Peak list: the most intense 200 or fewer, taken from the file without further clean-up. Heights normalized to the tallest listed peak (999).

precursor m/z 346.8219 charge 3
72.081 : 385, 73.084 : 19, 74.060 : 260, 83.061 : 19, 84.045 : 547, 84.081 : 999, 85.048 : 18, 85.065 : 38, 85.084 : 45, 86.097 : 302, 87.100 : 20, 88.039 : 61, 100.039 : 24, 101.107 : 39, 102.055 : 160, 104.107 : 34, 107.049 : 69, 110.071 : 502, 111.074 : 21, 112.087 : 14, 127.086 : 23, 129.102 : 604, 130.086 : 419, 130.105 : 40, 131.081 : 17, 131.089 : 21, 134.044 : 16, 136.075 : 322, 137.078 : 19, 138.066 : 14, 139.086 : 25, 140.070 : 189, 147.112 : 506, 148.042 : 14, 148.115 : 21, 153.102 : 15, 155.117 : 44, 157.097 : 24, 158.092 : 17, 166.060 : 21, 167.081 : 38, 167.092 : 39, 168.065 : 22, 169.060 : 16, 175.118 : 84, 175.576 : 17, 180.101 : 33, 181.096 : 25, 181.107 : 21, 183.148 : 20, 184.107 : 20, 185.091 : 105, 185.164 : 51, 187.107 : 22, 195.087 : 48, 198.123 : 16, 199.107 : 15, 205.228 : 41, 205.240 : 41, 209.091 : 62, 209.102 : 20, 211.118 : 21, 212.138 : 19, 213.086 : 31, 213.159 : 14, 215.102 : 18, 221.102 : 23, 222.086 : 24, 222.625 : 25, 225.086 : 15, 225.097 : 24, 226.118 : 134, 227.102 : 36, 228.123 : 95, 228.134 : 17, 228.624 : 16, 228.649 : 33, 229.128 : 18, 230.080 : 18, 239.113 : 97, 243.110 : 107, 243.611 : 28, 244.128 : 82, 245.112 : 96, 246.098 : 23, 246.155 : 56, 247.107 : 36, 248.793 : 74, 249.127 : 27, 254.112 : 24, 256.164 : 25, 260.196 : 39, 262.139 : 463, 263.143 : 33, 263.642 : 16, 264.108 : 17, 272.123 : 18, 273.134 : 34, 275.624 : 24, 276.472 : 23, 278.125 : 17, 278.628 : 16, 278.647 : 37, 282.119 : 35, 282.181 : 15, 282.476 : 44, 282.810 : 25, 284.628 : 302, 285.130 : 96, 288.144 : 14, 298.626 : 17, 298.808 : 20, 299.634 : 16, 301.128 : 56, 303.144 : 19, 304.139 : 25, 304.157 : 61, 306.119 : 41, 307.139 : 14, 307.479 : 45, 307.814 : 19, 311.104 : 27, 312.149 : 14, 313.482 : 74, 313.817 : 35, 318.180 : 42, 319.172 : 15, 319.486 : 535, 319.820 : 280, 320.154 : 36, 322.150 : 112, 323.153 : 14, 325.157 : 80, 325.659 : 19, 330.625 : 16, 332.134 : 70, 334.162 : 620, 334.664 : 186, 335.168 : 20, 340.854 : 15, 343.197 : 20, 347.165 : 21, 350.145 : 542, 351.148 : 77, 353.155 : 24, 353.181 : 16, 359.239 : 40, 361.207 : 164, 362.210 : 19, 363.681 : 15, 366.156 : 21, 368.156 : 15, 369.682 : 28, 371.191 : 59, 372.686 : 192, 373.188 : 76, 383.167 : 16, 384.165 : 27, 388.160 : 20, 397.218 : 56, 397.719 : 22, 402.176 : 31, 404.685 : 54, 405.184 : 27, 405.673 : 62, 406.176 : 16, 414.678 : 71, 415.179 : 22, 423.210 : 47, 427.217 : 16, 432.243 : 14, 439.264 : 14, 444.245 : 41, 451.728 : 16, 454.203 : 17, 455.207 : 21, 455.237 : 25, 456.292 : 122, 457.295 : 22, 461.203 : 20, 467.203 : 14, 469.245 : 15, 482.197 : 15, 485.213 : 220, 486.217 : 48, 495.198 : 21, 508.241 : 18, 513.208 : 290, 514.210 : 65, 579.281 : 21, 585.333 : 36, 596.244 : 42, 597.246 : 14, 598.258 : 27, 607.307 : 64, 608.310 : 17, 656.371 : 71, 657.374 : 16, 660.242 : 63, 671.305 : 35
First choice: ETHYM(+15.99)VDK
Match probability: 99%
Also possible: none
Chemical formula: C44H67N11O16S
Theoretical neutral mass: 1037.4488 Da
Bonds covered: 7 of 7
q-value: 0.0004
Measured neutral mass: 1037.444 Da
Stretches of unproven order: none
Matched peaks:
* 147.112 = y(1)
* 74.060 = y(1)++
* 262.139 = y(2)
* 361.207 = y(3)
* 181.107 = y(3)++
* 508.241 = y(4)
* 671.305 = y(5)
* 404.685 = y(6)++
* 455.207 = y(7)++
* 368.156 = b(3)
* 129.102 = y(1)-H2O
* 130.086 = y(1)-NH3
* 244.128 = y(2)-H2O
* 245.112 = y(2)-NH3
* 343.197 = y(3)-H2O
* 444.245 = y(4)-CH4SO
* 607.307 = y(5)-CH4SO
* 372.686 = y(6)-CH4SO++
* 423.210 = y(7)-CH4SO++
* 213.086 = b(2)-H2O
* 350.145 = b(3)-H2O
* 175.576 = b(3)-H2O++
* 513.208 = b(4)-H2O
* 660.242 = b(5)-H2O
* 330.625 = b(5)-H2O++
* 102.055 = a(1)
* 384.165 = int(THY-H2O)
* 402.176 = int(THY)
* 72.081 = immonium V
* 84.045 = immonium E-H2O
* 84.081 = immonium K-NH3
* 88.039 = immonium D
* 101.107 = immonium K
* 110.071 = immonium H
* 136.075 = immonium Y
* 73.084 = immonium V M+1
* 85.048 = immonium E-H2O M+1
* 85.084 = immonium K-NH3 M+1
* 111.074 = immonium H M+1
* 130.105 = y(1)-H2O M+1
* 131.089 = y(1)-NH3 M+1
* 137.078 = immonium Y M+1
* 148.115 = y(1) M+1
* 263.143 = y(2) M+1
* 351.148 = b(3)-H2O M+1
* 362.210 = y(3) M+1
* 373.188 = y(6)-CH4SO++ M+1
* 405.184 = y(6)++ M+1
* 514.210 = b(4)-H2O M+1
* 608.310 = y(5)-CH4SO M+1

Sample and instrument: Organism of origin: Mus musculus. Sample details: genotype: wild type; treatment: anti-MCCA antibody pull-down. Protease used: trypsin. How were the spectra acquired? On Q Exactive, using HCD.